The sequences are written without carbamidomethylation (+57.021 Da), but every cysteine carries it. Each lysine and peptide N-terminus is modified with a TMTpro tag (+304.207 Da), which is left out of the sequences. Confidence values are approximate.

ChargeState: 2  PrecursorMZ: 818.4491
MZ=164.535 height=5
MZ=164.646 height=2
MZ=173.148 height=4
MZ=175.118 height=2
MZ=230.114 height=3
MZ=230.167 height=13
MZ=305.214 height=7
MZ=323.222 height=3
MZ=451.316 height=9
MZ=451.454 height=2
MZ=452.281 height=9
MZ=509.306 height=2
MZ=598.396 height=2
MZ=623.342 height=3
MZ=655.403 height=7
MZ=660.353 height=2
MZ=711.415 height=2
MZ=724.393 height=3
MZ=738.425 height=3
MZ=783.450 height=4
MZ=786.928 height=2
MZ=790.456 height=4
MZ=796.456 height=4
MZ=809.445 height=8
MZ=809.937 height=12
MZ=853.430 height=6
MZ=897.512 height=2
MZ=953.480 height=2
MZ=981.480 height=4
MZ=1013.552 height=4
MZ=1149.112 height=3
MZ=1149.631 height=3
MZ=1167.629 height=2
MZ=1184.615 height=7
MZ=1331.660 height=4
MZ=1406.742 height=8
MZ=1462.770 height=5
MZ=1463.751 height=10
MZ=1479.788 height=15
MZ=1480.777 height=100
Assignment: FGNTEQGFK
How sure: 0.99
Formula: C62[13C]14H116N14[15N]4O21
Monoisotopic mass: 1634.8914 Da
Precursor mass error: -4.7 ppm
Share of listed intensity explained: 29%
Source protein: E3 SUMO-protein ligase RanBP2 (RANBP2, P49792)
Taxon: Homo sapiens
Observed mass: 1634.884 Da
Residues the ladder does not order: G7-F8
Fragment ions:
ion	m/z
cleaved tag	305.21
y1	451.32
b1	452.28
b2	509.31
b3	623.34
y3	655.40
b4	724.39
y4	783.45
prec-H2O(2+)	809.45
prec-NH3(2+)	809.94
b5	853.43
b6	981.48
y6	1013.55
y8	1184.62

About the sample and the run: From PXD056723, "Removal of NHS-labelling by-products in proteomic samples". Organisms in this study: Homo sapiens and Bos taurus. Tryptic digests labelled with TMTpro, quenched/treated with Tris, hydroxylamine or methylamine (or methanol, ammonium hydroxide for protein mix, 3 h); channels pooled and phosphopeptides enriched with magnetic Zr IMAC beads; LC-MS/MS on Orbitrap Ascend. Sample details: strain: Expi293; material: cell line tryptic peptides; treatment: Tris quench. Proteolysis: trypsin. The fragmentation method was HCD, and the measurements were made on Orbitrap Ascend.